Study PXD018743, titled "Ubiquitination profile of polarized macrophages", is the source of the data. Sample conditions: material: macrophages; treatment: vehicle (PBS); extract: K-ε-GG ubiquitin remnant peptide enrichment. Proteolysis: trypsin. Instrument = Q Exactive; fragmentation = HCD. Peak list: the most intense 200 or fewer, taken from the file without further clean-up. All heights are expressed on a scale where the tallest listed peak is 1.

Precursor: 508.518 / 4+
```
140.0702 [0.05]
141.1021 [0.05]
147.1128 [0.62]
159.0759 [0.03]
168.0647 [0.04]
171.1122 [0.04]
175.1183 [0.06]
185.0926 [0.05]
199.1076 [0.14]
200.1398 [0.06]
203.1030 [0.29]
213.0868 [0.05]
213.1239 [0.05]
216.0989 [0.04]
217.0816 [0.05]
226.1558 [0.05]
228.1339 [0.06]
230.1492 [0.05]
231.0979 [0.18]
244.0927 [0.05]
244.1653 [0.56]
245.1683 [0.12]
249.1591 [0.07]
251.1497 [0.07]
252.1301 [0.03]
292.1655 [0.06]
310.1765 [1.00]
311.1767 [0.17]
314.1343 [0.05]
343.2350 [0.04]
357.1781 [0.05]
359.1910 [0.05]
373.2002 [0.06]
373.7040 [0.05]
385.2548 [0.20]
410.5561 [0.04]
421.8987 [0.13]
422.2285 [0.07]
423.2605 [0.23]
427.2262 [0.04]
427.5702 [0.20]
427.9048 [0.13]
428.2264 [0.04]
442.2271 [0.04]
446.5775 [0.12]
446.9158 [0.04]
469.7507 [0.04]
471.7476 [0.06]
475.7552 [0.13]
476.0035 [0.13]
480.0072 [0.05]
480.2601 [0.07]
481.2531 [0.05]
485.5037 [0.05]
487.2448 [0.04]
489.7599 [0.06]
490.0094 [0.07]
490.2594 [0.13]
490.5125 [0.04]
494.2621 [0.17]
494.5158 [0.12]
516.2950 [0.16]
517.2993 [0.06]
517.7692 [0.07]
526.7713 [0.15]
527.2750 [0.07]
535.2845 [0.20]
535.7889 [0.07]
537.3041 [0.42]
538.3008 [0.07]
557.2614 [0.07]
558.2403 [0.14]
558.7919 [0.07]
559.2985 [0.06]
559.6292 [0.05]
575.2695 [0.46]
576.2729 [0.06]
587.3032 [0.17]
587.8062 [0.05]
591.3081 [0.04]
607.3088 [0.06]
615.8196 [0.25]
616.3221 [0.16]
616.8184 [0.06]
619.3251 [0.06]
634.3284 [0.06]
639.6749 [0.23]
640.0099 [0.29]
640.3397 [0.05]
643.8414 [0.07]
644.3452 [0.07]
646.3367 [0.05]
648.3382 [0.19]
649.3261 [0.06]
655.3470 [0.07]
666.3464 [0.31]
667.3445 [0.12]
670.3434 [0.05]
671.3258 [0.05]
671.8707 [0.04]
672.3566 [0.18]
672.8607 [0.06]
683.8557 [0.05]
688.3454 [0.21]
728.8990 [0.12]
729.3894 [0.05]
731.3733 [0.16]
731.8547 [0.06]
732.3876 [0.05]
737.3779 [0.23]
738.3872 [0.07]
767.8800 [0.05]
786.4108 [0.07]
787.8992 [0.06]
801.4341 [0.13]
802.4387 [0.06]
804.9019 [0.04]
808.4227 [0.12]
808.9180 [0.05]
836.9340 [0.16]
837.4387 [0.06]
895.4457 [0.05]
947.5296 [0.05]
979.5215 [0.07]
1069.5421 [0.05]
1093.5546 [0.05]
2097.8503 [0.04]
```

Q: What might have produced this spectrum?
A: {"KTETDLLHNK[GG]AENIYK": "99%"}

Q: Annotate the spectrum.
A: 147.1128 is y1; 200.1398 is internal NI-CO; 203.1030 is internal TE-CO; 213.0868 is internal TE-H2O; 213.1239 is b2-NH3; 216.0989 is internal EN-CO; 217.0816 is internal TD; 228.1339 is internal NI; 230.1492 is b2; 231.0979 is internal TE; 244.0927 is internal EN; 251.1497 is internal LH; 292.1655 is y2-H2O; 310.1765 is y2; 311.1767 is y2 iso1; 357.1781 is internal ENI; 359.1910 is b3; 423.2605 is y3; 428.2264 is internal NK[GG]A; 442.2271 is b4-H2O; 469.7507 is b8²⁺; 481.2531 is y7-H2O²⁺; 490.2594 is y7²⁺; 517.7692 is b9-H2O²⁺; 526.7713 is b9²⁺; 527.2750 is b9²⁺ iso1; 537.3041 is y4; 557.2614 is b5-H2O; 558.2403 is b5-NH3; 575.2695 is b5; 576.2729 is b5 iso1; 607.3088 is y9-NH3²⁺; 615.8196 is y9²⁺; 616.3221 is y9²⁺ iso1; 616.8184 is y9²⁺ iso2; 648.3382 is y5-H2O; 649.3261 is y5-NH3; 666.3464 is y5; 667.3445 is y5 iso1; 670.3434 is b6-H2O; 671.3258 is b6-NH3; 672.3566 is y10²⁺; 672.8607 is y10²⁺ iso1; 688.3454 is b6; 728.8990 is y11²⁺; 737.3779 is y6; 738.3872 is y6 iso1; 786.4108 is y12²⁺; 801.4341 is b7; 802.4387 is b7 iso1; 804.9019 is b13²⁺; 836.9340 is y13²⁺; 837.4387 is y13²⁺ iso1; 979.5215 is y7; 1093.5546 is y8

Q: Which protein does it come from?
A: Regulator of G-protein signaling 1 (Rgs1, Q9JL25), residues 123 to 138.

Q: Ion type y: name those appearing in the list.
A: y1, y2, y3, y4, y5, y6, y7, y8, y9, y10, y11, y12 and y13.

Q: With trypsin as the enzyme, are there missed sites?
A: 1 altogether: after K1.

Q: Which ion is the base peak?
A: m/z: 310.1765 | Ion: y2 | Description: the last 2 residues (YK), charge 1+